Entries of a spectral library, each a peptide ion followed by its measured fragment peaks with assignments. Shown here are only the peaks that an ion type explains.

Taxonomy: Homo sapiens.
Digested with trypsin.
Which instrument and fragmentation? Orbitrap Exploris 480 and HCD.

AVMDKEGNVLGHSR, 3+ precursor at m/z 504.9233
[143.118, 99.95][a2] [158.093, 21.24][y1-NH3] [171.114, 26.41][b2] [175.119, 100.00][y1]
[456.231, 74.19][y4] [548.797, 15.24][y10 2+] [569.317, 52.38][y5] [606.312, 26.30][y11 2+]
[671.831, 19.49][y12 2+] [839.447, 36.66][y8] [845.386, 16.61][b8] [968.498, 21.01][y9]
Match probability: 99%

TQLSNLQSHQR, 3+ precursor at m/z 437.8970
[173.129, 21.28][internal-LS-CO] [175.119, 51.56][y1] [201.124, 11.11][internal-LS] [202.083, 40.75][internal-SN]
[202.120, 9.91][a2] [212.104, 11.15][b2-H2O] [213.088, 8.55][b2-NH3] [230.114, 63.62][b2]
[286.146, 8.98][y2-NH3] [303.176, 34.18][y2] [315.167, 25.63][internal-LSN] [319.656, 15.25][y5-NH3 2+]
[384.710, 18.96][y6 2+] [440.237, 26.78][y3] [441.730, 18.46][y7 2+] [476.733, 16.87][y8-NH3 2+]
[485.243, 30.05][y8 2+] [527.268, 100.00][y4] [541.787, 13.75][y9 2+] [597.303, 8.74][y10-NH3 2+]
[637.309, 9.75][y5-H2O] [638.301, 27.44][y5-NH3] [655.327, 90.19][y5] [768.406, 28.42][y6]
[882.452, 18.74][y7] [969.484, 23.19][y8]
Match probability: 99%

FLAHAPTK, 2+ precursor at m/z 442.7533
[120.080, 100.00][Imm-F] [129.102, 55.40][y1-H2O] [130.086, 16.96][y1-NH3] [147.113, 26.29][y1]
[181.109, 10.78][internal-AH-CO] [209.102, 20.21][internal-AH] [233.164, 55.33][a2] [248.160, 9.05][y2]
[261.159, 19.38][b2] [277.159, 12.76][y5 2+] [280.141, 25.45][internal-AHA] [312.675, 12.62][y6 2+]
[345.213, 34.46][y3] [416.249, 22.71][y4] [540.295, 14.47][b5] [553.306, 18.69][y5]
[624.344, 36.12][y6]
Match probability: 99%